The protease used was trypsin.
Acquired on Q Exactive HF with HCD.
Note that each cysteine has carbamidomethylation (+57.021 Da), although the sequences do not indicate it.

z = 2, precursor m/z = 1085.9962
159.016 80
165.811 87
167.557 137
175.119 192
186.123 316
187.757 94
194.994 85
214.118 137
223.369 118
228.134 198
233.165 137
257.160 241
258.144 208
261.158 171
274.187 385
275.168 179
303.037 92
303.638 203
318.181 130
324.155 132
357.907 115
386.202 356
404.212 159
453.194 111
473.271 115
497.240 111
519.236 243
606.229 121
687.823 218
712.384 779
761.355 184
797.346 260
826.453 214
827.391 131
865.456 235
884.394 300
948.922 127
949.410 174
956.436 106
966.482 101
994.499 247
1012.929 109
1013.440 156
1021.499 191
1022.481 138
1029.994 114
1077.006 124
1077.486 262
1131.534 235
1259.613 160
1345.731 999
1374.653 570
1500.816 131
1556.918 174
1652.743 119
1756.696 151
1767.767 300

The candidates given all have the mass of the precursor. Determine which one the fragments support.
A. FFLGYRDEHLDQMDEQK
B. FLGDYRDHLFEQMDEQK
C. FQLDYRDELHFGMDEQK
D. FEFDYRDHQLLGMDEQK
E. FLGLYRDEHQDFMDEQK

The answer is E.

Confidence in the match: 99%
Peak assignments: 1374.65 = b11, 386.20 = y3-H2O, 1767.77 = b14, 884.39 = b14(2+), 1077.49 = precursor-NH3(2+), 797.35 = y6, 994.50 = b8, 519.24 = y4, 257.16 = y2-H2O, 865.46 = b7, 687.82 = b11(2+), 258.14 = y2-NH3, 761.36 = b12(2+), 275.17 = y2, 261.16 = b2, 1259.61 = b10, 404.21 = y3, 233.17 = a2, 318.18 = b3, 948.92 = b15(2+), 1077.01 = precursor-H2O(2+), 1652.74 = b13, 1012.93 = b16(2+)